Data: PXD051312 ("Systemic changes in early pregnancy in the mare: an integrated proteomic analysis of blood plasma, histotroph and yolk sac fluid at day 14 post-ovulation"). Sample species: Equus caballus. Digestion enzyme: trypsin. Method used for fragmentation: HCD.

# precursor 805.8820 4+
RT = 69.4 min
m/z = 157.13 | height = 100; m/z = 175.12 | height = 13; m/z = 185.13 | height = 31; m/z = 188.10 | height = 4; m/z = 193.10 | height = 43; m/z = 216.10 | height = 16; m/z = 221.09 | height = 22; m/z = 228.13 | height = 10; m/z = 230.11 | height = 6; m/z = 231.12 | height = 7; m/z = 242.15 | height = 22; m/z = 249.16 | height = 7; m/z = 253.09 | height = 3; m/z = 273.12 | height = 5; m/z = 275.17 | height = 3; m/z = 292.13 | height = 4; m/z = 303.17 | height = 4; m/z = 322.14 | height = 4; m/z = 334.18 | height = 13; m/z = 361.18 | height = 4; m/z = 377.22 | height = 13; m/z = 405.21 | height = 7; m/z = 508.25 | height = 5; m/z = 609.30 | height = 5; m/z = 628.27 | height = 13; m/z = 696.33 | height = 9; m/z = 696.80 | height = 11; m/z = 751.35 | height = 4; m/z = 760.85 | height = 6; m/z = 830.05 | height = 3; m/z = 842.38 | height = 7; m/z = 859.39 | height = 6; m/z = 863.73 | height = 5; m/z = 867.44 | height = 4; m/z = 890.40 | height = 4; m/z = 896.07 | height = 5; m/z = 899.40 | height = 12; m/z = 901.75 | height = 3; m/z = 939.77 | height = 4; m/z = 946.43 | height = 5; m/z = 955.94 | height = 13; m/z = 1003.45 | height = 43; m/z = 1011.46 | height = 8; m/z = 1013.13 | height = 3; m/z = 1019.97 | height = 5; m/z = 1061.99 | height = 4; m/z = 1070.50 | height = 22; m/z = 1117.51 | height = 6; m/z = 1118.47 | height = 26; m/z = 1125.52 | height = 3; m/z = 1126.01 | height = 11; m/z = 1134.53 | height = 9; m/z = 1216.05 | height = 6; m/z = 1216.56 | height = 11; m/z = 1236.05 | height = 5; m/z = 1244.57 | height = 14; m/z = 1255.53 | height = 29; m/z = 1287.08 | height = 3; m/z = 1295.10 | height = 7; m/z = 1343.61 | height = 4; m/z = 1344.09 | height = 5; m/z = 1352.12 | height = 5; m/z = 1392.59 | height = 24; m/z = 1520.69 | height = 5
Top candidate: AIGYLNTGYQTQLNYKHHDGSYSTFGER (prob. 99%)
Mods: none
Elemental formula: C143H206N40O46
Monoisotopic mass: 3219.5010 Da
Precursor mass error: -0.6 ppm
Explained intensity: 92%
Bond coverage: 25 of 27
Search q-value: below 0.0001
Protein: Alpha-2-macroglobulin (A2M, F6RI47)
Order not shown by the fragments: A1-I2, G26-E27
What each peak is: a_2 (157.13), y_1 (175.12), b_2 (185.13), int(NT-CO) (188.10), int(GY-CO) (193.10), int(NT) (216.10), int(GY) (221.09), int(LN) (228.13), int(QT) (230.11), b_3 (242.15), int(HD) (253.09), int(NTG) (273.12), int(YQ) (292.13), int(TGY) (322.14), int(IGY) (334.18), y_3 (361.18), a_4 (377.22), b_4 (405.21), y_4 (508.25), y_5 (609.30), y_11(2+) (628.27), y_6 (696.33), y_12(2+) (696.80), y_13(2+) (760.85), y_21(3+) (830.05), y_14(2+) (842.38), y_7 (859.39), y_22(3+) (863.73), y_15-H2O(2+) (890.40), y_15(2+) (899.40), y_23(3+) (901.75), y_8 (946.43), y_16(2+) (955.94), y_9 (1003.45), y_17-NH3(2+) (1011.46), y_17(2+) (1019.97), y_18-NH3(2+) (1061.99), y_18(2+) (1070.50), y_10 (1118.47), y_19-H2O(2+) (1125.52), y_19-NH3(2+) (1126.01), y_19(2+) (1134.53), y_20(2+) (1216.05), y_20(2+) 13C (1216.56), y_21-NH3(2+) (1236.05), y_21(2+) (1244.57), y_11 (1255.53), y_22(2+) (1295.10), y_23-NH3(2+) (1343.61), y_23(2+) (1352.12), y_12 (1392.59), y_13 (1520.69)